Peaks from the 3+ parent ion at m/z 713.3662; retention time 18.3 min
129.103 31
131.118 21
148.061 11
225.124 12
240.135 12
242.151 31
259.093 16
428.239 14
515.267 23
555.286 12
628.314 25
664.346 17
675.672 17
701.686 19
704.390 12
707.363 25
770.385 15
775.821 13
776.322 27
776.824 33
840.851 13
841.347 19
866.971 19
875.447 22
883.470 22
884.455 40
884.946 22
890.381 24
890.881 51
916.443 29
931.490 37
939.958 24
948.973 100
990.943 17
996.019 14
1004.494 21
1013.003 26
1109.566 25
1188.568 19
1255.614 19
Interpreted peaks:
948.973  y16++
884.455  y15++
931.490  b16++
242.151  b2
916.443  y7
1013.003  y17++
628.314  y10++
707.363  precursor-H2O+++
1109.566  b10
515.267  y8++
883.470  b8
875.447  y15-H2O++
1004.494  y17-NH3++
866.971  b15++
1255.614  y10
675.672  y17+++
259.093  y2-H2O
770.385  b7
996.019  b17++
555.286  b10++
225.124  b2-NH3
148.061  y1
Ranking:
  LQEGGREIPELPREKEEE (99%)
PTMs: none
Elemental formula: C90H148N26O34
Monoisotopic mass: 2137.0651 Da
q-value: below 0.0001
Organism: Nitratidesulfovibrio vulgaris

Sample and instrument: Species in the dataset: Nitratidesulfovibrio vulgaris str. Hildenborough and Methanococcus maripaludis S2. The proteins underwent trypsin digestion. The peptide ions were fragmented by HCD; the mass spectrometer was Orbitrap Exploris 480.